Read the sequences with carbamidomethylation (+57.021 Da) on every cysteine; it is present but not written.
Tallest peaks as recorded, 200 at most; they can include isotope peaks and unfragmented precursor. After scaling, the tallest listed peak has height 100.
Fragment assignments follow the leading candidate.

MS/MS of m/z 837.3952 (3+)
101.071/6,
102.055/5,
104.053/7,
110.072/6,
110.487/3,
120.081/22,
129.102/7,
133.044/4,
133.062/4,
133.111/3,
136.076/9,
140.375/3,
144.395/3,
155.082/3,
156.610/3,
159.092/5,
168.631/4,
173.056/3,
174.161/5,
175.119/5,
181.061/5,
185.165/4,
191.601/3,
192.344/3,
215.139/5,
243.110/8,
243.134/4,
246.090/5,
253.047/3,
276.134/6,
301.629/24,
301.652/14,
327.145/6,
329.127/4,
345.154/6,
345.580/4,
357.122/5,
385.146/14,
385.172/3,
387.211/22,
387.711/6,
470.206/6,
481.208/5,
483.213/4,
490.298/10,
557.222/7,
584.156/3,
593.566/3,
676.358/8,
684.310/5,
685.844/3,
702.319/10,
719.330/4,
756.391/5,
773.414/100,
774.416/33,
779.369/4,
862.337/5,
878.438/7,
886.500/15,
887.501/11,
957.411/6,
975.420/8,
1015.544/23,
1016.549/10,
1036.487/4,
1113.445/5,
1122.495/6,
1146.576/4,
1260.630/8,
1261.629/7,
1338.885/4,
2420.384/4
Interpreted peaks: y1 +R = 175.119; y4 +TLT = 490.298; y6 +GE = 676.358; y7 +P = 773.414; y7^2 = 387.211; y8 +L = 886.500; y9 +E = 1015.544; y10 +M = 1146.576; y11 +N = 1260.630; y20^3 = 779.369; b8 = 862.337; b9 +L = 975.420; b10 +F = 1122.495; y7-17 = 756.391; y12-18^2 = 685.844; b9-18 = 957.411; int PG = 155.082; int TL = 215.139; int QN = 243.110; int EL = 243.134; int NM = 246.090; int FQ = 276.134; int PGET = 385.172; immonium Q = 101.071; immonium E = 102.055; immonium M = 104.053; immonium F = 120.081; immonium C(cam) = 133.044; y7^2 M+1 = 387.711; y7 M+1 = 774.416; y8 M+1 = 887.501; y9 M+1 = 1016.549; y11 M+1 = 1261.629
Call: SSLGCQNDLFQNMELPGETLTR (confident, 99%)
Modifications: only the fixed ones | Precursor error: +2.4 ppm | Backbone bonds with an ion: 12 of 21

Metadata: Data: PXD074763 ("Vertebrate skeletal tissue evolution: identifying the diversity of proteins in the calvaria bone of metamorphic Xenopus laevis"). Origin (species): Xenopus laevis. Conditions of this sample: material: calvaria bone (frontoparietal); time: stage NF60 (metamorphic tadpole). The proteins had been digested by trypsin. Peptides were fragmented with HCD and the spectra were recorded on Q Exactive HF-X.